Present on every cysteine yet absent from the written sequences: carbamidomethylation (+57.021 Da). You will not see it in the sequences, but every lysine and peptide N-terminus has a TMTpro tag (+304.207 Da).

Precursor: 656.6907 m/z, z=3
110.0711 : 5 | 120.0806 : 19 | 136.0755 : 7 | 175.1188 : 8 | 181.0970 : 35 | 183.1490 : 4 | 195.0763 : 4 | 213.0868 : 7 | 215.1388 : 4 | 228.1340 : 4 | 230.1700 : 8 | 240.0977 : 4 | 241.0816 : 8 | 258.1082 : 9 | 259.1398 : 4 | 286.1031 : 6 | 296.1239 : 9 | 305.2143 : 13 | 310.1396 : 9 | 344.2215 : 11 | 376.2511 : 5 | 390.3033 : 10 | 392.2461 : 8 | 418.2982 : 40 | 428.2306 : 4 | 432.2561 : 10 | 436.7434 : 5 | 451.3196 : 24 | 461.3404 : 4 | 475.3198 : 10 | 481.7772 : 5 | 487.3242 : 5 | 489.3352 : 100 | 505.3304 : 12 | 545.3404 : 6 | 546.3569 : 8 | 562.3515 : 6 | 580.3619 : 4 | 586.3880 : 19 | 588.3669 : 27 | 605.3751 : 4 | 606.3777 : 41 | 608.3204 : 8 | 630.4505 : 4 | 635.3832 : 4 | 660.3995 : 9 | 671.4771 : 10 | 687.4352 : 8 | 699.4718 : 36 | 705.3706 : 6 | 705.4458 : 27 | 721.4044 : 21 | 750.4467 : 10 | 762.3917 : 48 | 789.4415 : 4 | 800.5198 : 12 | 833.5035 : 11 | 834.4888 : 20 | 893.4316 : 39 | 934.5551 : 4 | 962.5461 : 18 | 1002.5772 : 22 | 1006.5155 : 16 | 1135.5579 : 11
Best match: SITVQELMGCLGVTR (confidence 99%)
Calculated monoisotopic mass: 1967.0505 Da
Error: -0.1 ppm
Bonds covered: 12 of 14
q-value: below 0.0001
Stretches of unproven order: G12-T14
Fragment annotation: 175.1188 y1, 432.2561 y4, 545.3404 y5, 705.3706 y6, 762.3917 y7, 893.4316 y8, 1006.5155 y9, 1135.5579 y10, 392.2461 b1, 505.3304 b2, 606.3777 b3, 705.4458 b4, 833.5035 b5, 962.5461 b6, 259.1398 y2-NH3, 487.3242 b2-H2O, 588.3669 b3-H2O, 687.4352 b4-H2O, 934.5551 a6, 305.2143 whole tag

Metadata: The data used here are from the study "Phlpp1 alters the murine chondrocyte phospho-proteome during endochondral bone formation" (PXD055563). The biological source of the sample is Mus musculus. Sample conditions: material: chondrocytes; extract: total protein (unenriched); fraction: 06. Digestion enzyme: trypsin. What were the spectra measured on? Orbitrap Fusion Lumos.